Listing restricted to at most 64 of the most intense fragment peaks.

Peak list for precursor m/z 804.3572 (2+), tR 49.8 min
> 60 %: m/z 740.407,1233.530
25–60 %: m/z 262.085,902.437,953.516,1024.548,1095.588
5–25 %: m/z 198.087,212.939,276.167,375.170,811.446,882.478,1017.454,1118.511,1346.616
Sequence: M(ox)NIDTDTQYAYTR (firm, 99%)
Elemental formula: C67H102N18O26S | Calculated mass: 1606.6933 Da | Precursor mass error: +4.0 ppm | Intensity explained: 51% | Cleavages seen: 6 of 12 | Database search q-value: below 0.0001 | Stretches of unproven order: M1-N2, T7-Y11, T12-R13
Fragment annotation:
198.087  b2-CH4SO
262.085  b2
276.167  y2
375.170  b3
902.437  y7
1017.454  y8
1118.511  y9
1233.530  y10
1346.616  y11
Looks chimeric with: GIGEGVAAAAAPAPAQTR [z=2] - y7 740.407, y8 811.446, y9 882.478, y10 953.516, y11 1024.548, y12 1095.588

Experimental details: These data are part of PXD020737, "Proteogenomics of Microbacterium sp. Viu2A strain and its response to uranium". Sample species: Microbacterium sp. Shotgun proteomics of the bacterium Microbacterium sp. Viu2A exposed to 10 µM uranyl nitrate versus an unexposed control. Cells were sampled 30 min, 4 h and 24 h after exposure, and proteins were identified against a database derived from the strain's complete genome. The sample: strain: Viu2A. Proteolytic enzyme: trypsin. MS instrument: Q Exactive HF.